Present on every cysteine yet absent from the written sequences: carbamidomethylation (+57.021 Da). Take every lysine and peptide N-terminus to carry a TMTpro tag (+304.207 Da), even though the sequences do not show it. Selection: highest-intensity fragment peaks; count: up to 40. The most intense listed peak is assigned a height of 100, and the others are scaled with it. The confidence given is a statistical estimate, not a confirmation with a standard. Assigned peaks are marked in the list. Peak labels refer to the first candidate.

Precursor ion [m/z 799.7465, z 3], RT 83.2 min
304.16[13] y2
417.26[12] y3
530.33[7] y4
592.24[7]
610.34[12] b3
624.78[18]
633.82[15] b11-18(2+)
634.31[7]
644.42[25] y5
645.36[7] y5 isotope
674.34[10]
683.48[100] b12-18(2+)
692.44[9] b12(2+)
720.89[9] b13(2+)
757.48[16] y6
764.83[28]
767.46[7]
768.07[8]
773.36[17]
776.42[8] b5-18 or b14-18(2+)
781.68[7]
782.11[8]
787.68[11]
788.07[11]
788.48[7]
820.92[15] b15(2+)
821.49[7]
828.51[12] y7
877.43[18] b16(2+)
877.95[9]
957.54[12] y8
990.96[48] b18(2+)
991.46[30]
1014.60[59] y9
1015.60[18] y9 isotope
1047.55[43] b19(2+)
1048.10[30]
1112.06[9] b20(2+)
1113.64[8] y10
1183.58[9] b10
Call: SM(+15.99)APSSSGGTTVGEALNILER (0.99)
PTMs: oxidation on M2
Intensity explained: 69%
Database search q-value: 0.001
Source protein: Glutathione hydrolase proenzyme (KY5_6696, A0A291QJS0)
Peptide ends: one end was not made by the enzyme
Order not fixed by the main ion series: S1-A3, P4-T10

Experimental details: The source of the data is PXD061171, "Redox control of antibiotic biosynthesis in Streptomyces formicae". Origin (species): Streptomyces formicae. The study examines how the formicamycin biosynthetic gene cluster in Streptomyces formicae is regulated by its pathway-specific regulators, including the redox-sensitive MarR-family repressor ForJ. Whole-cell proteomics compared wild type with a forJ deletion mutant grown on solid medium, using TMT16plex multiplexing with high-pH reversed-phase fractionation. Peptides were produced with trypsin as the protease. Recorded with CID fragmentation (instrument: Orbitrap Eclipse). Fragments were measured at unit resolution, so match them within 0.5 m/z.